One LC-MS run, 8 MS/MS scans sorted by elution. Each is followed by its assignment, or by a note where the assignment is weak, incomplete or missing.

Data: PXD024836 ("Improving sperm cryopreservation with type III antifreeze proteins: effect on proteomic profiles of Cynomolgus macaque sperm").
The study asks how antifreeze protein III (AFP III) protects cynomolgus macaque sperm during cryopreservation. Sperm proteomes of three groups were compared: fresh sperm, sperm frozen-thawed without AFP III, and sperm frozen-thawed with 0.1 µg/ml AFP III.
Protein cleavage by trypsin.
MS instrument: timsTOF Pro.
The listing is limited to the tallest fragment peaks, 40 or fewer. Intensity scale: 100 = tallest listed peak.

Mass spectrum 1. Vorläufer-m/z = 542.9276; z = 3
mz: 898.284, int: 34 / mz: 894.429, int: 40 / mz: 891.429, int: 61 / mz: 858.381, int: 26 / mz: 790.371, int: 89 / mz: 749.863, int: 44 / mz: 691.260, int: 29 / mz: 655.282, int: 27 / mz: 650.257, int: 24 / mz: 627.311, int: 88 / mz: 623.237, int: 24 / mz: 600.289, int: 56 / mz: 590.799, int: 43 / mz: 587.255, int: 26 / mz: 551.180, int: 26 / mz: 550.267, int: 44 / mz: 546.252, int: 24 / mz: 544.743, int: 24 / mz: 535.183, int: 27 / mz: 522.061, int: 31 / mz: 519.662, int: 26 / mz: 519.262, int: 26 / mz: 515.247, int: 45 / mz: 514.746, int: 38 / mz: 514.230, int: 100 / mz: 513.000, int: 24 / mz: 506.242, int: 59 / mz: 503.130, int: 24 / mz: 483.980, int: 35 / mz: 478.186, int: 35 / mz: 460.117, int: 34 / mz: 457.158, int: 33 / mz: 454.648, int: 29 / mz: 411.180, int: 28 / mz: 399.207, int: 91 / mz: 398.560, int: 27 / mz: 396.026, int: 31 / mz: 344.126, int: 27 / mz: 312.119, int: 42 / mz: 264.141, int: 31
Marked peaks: {"399.207": "y3", "514.230": "y4", "627.311": "y5", "790.371": "y6", "891.429": "y7", "514.746": "y8++", "550.267": "y9++", "506.242": "y8-NH3++", "590.799": "y10-H2O++", "312.119": "b3-H2O", "411.180": "b4-H2O", "515.247": "y8++ iso1"}
Possible identities:
- EAEVVAHTYLDSHR, secure, 99%
Share of listed intensity explained: 46%
Backbone bonds with an ion: 7 of 13
Observed mass: 1625.761 Da

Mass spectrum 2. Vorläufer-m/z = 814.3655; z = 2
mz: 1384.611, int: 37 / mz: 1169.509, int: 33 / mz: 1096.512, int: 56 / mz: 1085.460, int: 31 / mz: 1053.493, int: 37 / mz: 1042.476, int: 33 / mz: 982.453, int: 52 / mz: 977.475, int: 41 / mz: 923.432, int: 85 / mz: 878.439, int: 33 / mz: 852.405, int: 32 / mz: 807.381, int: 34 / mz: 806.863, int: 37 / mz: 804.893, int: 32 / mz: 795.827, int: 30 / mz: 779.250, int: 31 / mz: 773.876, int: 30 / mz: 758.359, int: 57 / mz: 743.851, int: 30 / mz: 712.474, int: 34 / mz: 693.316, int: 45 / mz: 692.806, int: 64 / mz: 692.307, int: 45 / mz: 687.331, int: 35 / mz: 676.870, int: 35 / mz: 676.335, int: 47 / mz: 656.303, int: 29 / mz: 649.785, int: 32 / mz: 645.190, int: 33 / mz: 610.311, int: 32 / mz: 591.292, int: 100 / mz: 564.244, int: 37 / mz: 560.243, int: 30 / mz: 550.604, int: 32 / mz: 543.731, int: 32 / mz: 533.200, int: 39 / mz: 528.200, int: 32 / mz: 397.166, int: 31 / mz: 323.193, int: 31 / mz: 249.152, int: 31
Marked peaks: {"591.292": "y5", "982.453": "y8", "1053.493": "y9", "692.307": "y12++", "692.806": "y12++ iso1"}
Possible identities:
- IMSQDAM(ox)MITDEVK, uncertain, 55%
- IMSQDAMM(ox)ITDEVK, outside chance, 30%
Observed mass: 1626.716 Da

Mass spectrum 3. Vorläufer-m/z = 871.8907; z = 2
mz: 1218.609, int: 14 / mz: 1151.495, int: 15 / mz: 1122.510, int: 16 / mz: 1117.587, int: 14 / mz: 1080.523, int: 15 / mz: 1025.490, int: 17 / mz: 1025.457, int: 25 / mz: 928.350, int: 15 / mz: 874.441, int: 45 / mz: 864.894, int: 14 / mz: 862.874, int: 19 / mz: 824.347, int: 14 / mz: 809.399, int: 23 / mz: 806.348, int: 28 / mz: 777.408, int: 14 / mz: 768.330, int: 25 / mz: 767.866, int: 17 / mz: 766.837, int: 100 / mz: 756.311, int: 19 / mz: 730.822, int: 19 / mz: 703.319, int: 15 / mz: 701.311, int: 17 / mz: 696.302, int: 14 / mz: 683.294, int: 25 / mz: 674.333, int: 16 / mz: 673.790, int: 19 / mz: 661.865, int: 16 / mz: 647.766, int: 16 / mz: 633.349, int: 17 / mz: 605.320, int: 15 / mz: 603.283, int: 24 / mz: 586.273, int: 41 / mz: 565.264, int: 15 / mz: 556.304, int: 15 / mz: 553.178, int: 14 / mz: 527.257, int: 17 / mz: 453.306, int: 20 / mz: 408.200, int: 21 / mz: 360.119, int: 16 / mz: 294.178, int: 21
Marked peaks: {"809.399": "y7", "1025.490": "y9", "766.837": "y14++", "603.283": "b6", "1122.510": "y10-H2O", "673.790": "y12-H2O++", "586.273": "b6-NH3", "862.874": "precursor-H2O++"}
Possible identities:
- (pyro)-QVPASHDSELMASMTR, probable, 90%
Share of listed intensity explained: 31%
Backbone bonds with an ion: 4 of 15
Observed mass: 1741.767 Da

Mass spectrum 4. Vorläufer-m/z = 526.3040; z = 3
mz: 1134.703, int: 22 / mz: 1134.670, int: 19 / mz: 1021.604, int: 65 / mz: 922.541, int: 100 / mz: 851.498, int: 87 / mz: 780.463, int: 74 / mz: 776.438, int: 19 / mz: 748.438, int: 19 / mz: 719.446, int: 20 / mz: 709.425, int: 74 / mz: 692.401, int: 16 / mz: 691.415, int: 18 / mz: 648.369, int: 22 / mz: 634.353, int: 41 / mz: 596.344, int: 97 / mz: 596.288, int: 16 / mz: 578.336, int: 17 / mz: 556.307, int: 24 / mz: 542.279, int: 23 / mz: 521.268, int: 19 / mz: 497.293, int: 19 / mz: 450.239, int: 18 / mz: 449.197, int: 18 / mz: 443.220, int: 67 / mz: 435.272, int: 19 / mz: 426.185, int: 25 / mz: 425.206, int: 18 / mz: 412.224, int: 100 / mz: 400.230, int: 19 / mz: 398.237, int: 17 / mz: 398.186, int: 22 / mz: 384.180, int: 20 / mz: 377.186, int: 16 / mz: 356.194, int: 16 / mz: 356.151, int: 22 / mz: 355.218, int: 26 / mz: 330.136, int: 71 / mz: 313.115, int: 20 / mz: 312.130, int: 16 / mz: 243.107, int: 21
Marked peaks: {"412.224": "y3", "596.344": "y5", "709.425": "y6", "355.218": "y6++", "780.463": "y7", "851.498": "y8", "922.541": "y9", "1021.604": "y10", "1134.703": "y11", "443.220": "b4", "556.307": "b5", "692.401": "y6-NH3", "425.206": "b4-H2O", "243.107": "int(NQ)", "330.136": "int(SNQ)", "450.239": "int(ALHQ)"}
Possible identities:
- ISNQLVAAALALHQK, secure, 99%
Share of listed intensity explained: 65%
Backbone bonds with an ion: 8 of 14
Observed mass: 1575.890 Da

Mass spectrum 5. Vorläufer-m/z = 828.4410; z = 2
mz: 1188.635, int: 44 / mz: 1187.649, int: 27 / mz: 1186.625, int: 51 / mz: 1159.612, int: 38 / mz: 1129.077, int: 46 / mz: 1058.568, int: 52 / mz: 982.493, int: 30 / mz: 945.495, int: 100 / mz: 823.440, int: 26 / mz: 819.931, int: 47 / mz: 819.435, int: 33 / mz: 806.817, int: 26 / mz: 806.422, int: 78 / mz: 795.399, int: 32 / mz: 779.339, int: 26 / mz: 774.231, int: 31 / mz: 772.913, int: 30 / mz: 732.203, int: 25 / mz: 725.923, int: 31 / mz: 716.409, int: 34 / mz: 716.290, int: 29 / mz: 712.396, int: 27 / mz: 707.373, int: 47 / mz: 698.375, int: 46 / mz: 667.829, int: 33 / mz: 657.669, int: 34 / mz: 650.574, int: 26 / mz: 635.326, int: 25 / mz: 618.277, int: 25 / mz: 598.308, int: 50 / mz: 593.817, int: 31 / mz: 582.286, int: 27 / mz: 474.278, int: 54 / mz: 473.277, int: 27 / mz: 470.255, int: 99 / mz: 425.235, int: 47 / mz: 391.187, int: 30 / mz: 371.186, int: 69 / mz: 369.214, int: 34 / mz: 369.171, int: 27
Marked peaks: {"473.277": "y4", "945.495": "y8", "1058.568": "y9", "1186.625": "y10", "593.817": "y10++", "707.373": "y12++", "371.186": "b3", "470.255": "b4", "598.308": "b5", "698.375": "y6-NH3", "819.435": "precursor-H2O++", "819.931": "precursor-NH3++"}
Possible identities:
- LEQVQLTEELAVQR, probable, 90%
Share of listed intensity explained: 41%
Backbone bonds with an ion: 6 of 13
Observed mass: 1654.867 Da

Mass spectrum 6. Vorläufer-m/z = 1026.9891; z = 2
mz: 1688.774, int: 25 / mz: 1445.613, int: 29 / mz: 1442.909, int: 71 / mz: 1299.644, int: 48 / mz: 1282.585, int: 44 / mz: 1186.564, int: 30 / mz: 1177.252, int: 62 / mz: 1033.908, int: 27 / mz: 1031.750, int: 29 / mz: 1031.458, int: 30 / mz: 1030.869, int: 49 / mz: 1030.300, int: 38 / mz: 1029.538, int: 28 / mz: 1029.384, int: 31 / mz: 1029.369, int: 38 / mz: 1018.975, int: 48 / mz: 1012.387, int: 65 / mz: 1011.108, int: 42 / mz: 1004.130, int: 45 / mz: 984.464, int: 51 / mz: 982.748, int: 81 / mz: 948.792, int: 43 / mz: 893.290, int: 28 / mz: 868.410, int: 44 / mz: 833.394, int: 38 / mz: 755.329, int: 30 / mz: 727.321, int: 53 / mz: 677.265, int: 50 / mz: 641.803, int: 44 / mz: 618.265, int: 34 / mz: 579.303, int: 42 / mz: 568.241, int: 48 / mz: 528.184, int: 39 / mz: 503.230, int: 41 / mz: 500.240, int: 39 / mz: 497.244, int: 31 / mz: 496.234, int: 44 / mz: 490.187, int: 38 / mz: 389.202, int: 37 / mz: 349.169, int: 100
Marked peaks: {"349.169": "y3", "496.234": "y4", "389.202": "b4", "618.265": "b6", "755.329": "b7", "868.410": "b8"}
Possible identities:
- STSLNDHLGQVEYIFSDK, probable, 90%
Share of listed intensity explained: 17%
Backbone bonds with an ion: 6 of 17
Observed mass: 2051.964 Da

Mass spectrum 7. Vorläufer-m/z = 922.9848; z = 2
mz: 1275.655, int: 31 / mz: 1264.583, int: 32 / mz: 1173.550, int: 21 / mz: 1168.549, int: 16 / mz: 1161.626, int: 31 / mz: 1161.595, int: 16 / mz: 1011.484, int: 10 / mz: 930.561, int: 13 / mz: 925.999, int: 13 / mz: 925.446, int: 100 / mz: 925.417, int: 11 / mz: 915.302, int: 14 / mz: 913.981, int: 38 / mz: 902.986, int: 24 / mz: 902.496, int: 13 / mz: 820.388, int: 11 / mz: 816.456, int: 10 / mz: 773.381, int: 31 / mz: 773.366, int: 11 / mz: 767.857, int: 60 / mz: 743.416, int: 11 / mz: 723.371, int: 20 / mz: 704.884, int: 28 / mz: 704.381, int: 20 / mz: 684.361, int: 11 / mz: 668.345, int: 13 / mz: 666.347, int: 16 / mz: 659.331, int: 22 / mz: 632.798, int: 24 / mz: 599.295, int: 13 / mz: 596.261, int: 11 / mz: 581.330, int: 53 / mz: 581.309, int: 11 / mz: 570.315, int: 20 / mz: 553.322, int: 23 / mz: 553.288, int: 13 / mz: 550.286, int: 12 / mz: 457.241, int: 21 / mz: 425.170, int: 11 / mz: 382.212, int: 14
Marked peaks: {"666.347": "y5", "723.371": "y6", "1161.626": "y10", "581.309": "y10++", "1275.655": "y11", "457.241": "b4", "570.315": "b5", "684.361": "b6", "553.288": "b5-NH3", "913.981": "precursor-H2O++"}
Possible identities:
- QSQIINPELVGLYSQR, probable, 90%
Share of listed intensity explained: 24%
Backbone bonds with an ion: 5 of 15
Observed mass: 1843.955 Da

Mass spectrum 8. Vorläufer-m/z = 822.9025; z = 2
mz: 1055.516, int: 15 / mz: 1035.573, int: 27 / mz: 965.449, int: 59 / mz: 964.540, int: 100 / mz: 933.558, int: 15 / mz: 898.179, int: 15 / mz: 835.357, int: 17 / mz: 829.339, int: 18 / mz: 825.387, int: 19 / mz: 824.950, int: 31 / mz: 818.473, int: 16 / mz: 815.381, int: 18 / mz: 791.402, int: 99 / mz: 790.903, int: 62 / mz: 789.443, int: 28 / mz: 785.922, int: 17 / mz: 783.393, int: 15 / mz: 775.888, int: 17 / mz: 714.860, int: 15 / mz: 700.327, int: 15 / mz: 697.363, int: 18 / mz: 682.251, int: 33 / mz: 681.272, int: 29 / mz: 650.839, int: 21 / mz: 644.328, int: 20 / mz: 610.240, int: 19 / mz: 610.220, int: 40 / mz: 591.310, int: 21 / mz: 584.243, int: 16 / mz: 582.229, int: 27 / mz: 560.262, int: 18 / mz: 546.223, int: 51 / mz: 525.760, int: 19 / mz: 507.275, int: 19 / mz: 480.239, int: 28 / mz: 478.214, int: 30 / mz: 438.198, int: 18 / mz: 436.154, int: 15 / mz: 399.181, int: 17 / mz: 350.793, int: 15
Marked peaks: {"478.214": "y4", "591.310": "y5", "964.540": "y8", "1035.573": "y9", "644.328": "y11++", "610.220": "b5", "681.272": "b6", "546.223": "b5-CH4SO", "582.229": "a5", "790.903": "precursor-CH4SO++", "791.402": "precursor-CH4SO++ iso1"}
Possible identities:
- (pyro)-QVM(ox)DHAFLLLSSER, probable, 90%
Share of listed intensity explained: 46%
Backbone bonds with an ion: 5 of 13
Observed mass: 1643.790 Da